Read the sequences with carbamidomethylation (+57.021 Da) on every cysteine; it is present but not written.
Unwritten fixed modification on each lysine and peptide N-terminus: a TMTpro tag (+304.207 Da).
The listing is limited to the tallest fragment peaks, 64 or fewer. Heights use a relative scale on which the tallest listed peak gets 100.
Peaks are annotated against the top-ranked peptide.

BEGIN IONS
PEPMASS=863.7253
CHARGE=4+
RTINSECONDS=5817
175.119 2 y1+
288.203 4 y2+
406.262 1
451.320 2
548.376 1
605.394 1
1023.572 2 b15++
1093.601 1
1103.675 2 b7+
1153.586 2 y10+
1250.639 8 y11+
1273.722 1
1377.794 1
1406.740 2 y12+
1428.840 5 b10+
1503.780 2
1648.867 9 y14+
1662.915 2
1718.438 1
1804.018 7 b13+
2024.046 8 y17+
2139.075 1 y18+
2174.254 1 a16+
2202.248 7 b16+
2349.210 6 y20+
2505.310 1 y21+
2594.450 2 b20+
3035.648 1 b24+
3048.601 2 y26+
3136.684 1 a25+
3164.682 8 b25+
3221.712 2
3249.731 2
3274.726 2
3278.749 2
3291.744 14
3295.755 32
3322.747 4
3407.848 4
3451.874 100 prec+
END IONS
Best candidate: VLTLSERPLDFLDLERPPPTPQSEEIR [99%]
Modifications: only the fixed ones | Formula: C148[13C]7H252N38[15N]2O48 | Theoretical neutral mass: 3450.8683 Da | Bonds covered: 13 of 26 | Precursor neutral mass: 3450.872 Da

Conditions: The sample originates from Rattus norvegicus. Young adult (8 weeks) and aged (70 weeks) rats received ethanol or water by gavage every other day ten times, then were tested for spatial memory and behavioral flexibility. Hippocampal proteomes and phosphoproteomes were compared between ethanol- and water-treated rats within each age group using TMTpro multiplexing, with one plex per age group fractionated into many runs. Enzymatic digestion was performed using trypsin. Instrument = Q Exactive HF.